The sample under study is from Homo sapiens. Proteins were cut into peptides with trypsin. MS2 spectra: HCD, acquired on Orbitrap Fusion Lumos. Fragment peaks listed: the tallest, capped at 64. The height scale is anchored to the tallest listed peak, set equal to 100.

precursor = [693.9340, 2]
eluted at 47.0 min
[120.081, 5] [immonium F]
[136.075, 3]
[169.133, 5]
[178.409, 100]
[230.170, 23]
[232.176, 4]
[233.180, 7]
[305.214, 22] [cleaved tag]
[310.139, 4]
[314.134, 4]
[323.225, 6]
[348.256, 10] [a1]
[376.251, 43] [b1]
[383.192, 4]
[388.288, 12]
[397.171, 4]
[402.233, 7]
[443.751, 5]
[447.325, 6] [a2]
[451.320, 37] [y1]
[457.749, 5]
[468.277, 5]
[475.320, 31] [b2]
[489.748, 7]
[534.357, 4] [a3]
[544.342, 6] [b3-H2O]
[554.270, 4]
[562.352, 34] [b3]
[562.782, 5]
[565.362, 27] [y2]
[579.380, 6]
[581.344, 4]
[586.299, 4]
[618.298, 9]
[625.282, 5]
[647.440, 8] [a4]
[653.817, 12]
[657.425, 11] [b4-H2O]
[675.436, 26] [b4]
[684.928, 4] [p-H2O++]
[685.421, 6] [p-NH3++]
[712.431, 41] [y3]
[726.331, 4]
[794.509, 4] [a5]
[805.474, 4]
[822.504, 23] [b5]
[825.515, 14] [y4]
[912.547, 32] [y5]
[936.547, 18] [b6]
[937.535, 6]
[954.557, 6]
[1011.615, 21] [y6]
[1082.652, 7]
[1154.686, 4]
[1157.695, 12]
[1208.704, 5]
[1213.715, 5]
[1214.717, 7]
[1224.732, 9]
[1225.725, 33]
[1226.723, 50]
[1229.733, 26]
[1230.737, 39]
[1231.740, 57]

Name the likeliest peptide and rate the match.
[TMTpro]-AVSIFNK[TMTpro] (very high, 99%)

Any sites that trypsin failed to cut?
Zero missed sites.

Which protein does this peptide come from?
HEAT repeat-containing protein 3 (HEATR3, Q7Z4Q2), residues 177 to 183.

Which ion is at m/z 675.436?
Ion: b4. m/z: 675.436. Corresponds to the first 4 residues (AVSI), charge 1+.

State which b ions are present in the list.
b1, b2, b3, b4, b5 and b6.